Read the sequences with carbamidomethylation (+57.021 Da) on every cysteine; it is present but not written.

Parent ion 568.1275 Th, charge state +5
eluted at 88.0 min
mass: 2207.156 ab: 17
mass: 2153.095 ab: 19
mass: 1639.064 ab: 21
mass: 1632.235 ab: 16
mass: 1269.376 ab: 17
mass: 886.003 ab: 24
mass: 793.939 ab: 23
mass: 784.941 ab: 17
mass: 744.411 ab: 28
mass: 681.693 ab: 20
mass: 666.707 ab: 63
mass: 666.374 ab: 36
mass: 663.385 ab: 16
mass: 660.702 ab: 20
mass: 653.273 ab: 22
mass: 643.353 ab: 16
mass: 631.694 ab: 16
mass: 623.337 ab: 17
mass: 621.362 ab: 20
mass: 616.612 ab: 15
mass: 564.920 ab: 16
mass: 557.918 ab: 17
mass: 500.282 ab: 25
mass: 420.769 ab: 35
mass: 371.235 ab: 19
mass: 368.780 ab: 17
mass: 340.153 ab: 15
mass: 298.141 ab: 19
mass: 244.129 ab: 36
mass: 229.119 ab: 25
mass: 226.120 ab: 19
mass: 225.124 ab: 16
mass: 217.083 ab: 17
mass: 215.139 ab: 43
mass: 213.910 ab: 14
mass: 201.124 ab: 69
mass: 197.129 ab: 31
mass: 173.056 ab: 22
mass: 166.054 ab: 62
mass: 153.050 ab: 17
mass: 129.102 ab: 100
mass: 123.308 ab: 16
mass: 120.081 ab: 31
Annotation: 623.337 [y11^2], 744.411 [y13^2], 793.939 [y14^2], 886.003 [y16^2], 666.374 [y18^3], 229.119 [b2], 371.235 [b7^2], 420.769 [b8^2], 784.941 [y14-H2O^2], 201.124 [a2], 298.141 [int(PEA)], 120.081 [immonium F], 666.707 [y18^3 M+1]
Plausible peptides:
1. DLKGAKKVPEAIVNKIIRSFKSNHGS (confidence 0.90)
Chemical formula: C126H214N38O36
Calculated mass: 2835.6083 Da
Error: -2.5 ppm
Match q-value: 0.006
Protein match: Kinesin-like protein KIF20B isoform X1 (LOC113499871, A0A7E5W7P1)

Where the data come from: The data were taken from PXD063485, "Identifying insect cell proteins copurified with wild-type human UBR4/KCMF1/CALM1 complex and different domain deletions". Sample organism: Trichoplusia ni. Human UBR4/KCMF1/CALM1 E4 ubiquitin ligase complexes (wild type and deletions of the KCMF1 ZZ-DZB domain, the UBR4 BS2 domain or the UBR4 UBL domain) were purified from insect cells. LC-MS identified insect proteins that copurify with the complexes, looking for proteins lost on domain deletion. Digests with three proteases were used to map the native N-termini of the copurified proteins. Each run is a combined search result covering several complex variants. Recorded for this sample: strain: High Five cells; material: purified recombinant human UBR4/KCMF1/CALM1 complex with copurified insect proteins; extract: HisTrap affinity and size-exclusion purification. The peptides result from digestion with Asp-N. Recorded with HCD fragmentation (instrument: Orbitrap Exploris 480).